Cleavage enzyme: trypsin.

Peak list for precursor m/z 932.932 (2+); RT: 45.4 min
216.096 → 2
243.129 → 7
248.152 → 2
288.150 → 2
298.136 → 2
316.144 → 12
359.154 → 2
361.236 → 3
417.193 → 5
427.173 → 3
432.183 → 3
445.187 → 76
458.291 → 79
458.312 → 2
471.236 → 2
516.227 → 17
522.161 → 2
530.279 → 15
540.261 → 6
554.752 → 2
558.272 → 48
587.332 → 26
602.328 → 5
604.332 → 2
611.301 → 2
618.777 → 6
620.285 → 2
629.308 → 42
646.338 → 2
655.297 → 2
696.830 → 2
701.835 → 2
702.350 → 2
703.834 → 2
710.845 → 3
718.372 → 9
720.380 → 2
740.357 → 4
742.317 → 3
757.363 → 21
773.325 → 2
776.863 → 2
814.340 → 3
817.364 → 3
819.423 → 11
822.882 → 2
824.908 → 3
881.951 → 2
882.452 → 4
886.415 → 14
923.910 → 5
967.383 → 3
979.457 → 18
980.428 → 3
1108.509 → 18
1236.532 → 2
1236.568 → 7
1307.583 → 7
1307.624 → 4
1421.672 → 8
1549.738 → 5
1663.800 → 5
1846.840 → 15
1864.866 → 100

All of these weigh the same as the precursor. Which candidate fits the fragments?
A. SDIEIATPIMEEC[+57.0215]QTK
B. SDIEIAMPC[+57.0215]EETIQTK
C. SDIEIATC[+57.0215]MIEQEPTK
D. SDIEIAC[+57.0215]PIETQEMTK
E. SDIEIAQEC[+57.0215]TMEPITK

E, that is, SDIEIAQEC[+57.0215]TMEPITK. Ion types: b and y; matched: 9 for A, 9 for B, 9 for C, 11 for D and 18 for E.

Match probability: 99%
Identified fragments: 361.236 (y3), 458.291 (y4), 587.332 (y5), 718.372 (y6), 819.423 (y7), 979.457 (y8), 1108.509 (y9), 554.752 (y9^2), 1236.568 (y10), 618.777 (y10^2), 1307.583 (y11), 710.845 (y12^2), 1549.738 (y13), 316.144 (b3), 445.187 (b4), 558.272 (b5), 629.308 (b6), 757.363 (b7), 886.415 (b8), 701.835 (y12-H2O^2), 822.882 (y14-H2O^2), 298.136 (b3-H2O), 427.173 (b4-H2O), 540.261 (b5-H2O), 611.301 (b6-H2O), 288.150 (a3), 417.193 (a4), 530.279 (a5), 923.910 (prec-H2O^2), 522.161 (EC[+57.0215]TM internal)